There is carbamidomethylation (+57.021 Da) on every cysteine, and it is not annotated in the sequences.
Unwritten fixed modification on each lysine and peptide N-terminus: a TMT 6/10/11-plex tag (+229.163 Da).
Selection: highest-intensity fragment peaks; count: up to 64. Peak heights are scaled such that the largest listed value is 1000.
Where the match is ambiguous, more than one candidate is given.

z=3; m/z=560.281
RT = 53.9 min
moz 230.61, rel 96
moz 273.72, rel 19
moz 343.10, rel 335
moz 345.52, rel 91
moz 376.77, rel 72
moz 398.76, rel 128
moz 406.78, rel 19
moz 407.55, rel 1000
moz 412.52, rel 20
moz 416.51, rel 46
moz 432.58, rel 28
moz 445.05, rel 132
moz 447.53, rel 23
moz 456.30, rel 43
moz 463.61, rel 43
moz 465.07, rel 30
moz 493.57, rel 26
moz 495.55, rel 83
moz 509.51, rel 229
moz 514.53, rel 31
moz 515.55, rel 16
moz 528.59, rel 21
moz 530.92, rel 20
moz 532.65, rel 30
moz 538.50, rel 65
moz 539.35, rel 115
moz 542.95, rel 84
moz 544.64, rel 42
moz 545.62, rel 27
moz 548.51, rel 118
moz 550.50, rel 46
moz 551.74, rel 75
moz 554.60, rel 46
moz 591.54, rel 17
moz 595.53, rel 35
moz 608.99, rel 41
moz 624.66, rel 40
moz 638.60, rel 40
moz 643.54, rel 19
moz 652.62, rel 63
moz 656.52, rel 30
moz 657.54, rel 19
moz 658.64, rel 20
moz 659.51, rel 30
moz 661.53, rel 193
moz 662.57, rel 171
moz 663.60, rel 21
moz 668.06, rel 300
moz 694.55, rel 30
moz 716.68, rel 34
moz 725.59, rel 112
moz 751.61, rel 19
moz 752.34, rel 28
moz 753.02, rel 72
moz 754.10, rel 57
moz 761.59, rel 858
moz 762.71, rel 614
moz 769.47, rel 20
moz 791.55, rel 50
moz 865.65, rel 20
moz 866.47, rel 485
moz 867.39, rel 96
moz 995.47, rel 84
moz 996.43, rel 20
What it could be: unassigned

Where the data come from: The sample originates from Homo sapiens. Enzymatic digestion was performed using trypsin. Instrument used: Orbitrap Fusion Lumos. Fragmentation used: CID. Low-resolution MS/MS; allow 0.5 m/z on fragment masses.